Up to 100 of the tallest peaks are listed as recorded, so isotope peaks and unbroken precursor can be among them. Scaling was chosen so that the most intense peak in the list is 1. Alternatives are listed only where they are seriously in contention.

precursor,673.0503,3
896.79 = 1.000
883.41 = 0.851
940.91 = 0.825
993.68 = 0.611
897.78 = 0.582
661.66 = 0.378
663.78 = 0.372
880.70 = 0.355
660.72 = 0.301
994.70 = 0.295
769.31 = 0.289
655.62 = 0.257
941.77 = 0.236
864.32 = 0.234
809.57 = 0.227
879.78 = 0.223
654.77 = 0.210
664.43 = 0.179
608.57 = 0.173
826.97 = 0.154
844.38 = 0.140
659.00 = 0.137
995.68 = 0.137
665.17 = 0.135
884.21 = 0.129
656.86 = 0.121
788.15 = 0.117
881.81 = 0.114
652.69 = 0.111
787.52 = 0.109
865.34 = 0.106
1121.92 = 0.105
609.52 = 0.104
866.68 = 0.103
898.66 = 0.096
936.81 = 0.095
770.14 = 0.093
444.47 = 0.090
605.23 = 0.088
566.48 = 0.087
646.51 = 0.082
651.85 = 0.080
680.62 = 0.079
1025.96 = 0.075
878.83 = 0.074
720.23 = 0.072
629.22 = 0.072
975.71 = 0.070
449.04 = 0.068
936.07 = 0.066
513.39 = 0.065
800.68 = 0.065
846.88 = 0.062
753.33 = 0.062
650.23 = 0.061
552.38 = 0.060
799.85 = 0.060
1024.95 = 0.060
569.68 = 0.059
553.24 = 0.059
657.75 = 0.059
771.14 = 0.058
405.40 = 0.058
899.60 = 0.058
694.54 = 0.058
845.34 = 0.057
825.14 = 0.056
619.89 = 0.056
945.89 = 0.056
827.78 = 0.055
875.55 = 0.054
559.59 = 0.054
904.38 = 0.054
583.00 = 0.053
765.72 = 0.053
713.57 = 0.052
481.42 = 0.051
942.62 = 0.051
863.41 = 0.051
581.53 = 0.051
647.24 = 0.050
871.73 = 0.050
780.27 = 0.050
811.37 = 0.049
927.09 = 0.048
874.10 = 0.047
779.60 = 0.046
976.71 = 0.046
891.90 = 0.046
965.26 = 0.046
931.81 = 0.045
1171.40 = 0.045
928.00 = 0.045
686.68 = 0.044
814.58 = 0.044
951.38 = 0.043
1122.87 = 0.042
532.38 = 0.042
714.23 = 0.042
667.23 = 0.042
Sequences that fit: {"HDLDAQEALKPLIEIALK": "99%"}
Monoisotopic mass: 2016.1255 Da; Precursor mass error: +1.7 ppm; Cleavages seen: 14 of 17; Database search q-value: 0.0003; Species: Selaginella moellendorffii
Annotated peaks: y4 at 444.47, y6 at 686.68, y7 at 799.85, y8 at 896.79, y9 at 1024.95, y11 2+ at 605.23, y14 2+ at 769.31, y15 2+ at 826.97, y16 2+ at 883.41, y17 2+ at 940.91, b4 at 481.42, b5 at 552.38, b6 at 680.62, b7 at 809.57, b8 at 880.70, b9 at 993.68, b10 at 1121.92, b14 2+ at 787.52, b15 2+ at 844.38, y12-H2O 2+ at 660.72, b16 2+ or y8-NH3 at 879.78, b8 M+1 at 881.81, y8 M+1 at 897.78, b9 M+1 at 994.70, b10 M+1 at 1122.87

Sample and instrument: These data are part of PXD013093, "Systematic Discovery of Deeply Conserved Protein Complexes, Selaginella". The sample was sourced from Selaginella moellendorffii. Proteins were subjected to digestion with trypsin. Acquired on Orbitrap Fusion Lumos. Expect fragment mass errors of up to 0.5 m/z.